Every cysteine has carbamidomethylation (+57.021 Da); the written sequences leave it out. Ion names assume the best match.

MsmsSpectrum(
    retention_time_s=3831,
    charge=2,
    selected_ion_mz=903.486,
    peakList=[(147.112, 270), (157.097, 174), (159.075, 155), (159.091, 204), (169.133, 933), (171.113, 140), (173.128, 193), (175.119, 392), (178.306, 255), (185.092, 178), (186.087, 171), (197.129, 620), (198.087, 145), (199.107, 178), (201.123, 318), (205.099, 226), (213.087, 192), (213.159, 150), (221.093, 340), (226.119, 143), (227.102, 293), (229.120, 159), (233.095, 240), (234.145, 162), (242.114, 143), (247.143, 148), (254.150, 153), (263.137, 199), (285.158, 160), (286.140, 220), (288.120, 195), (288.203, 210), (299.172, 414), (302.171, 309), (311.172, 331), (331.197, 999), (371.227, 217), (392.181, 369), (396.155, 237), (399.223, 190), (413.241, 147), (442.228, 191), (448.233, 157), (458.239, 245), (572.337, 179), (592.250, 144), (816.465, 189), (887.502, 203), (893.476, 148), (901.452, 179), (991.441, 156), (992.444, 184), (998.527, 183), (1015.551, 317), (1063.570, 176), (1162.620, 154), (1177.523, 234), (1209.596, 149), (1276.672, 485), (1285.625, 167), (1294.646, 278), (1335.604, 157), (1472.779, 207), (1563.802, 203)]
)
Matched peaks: 147.112 = y1, 221.093 = b2, 234.145 = y2, 311.172 = internal PVN, 331.197 = y3, 442.228 = y4-17, 458.239 = internal PVNF, 572.337 = y5, 816.465 = y7, 887.502 = y8, 901.452 = b8-18, 998.527 = y9-17, 1015.551 = y9, 1162.620 = y10, 1276.672 = y11, 1472.779 = y13
Best match: YGLPVNFQAMLLQPSK, almost certain
Theoretical neutral mass: 1804.9546 Da | Bonds covered: 11 of 15 | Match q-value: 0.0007 | Neutral mass: 1804.957 Da

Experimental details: The sample: organism: Dichocoenia stokesii; material: coral nubbin (tissue with skeleton). Digestion of the proteins employed trypsin. MS instrument: Orbitrap Fusion Lumos.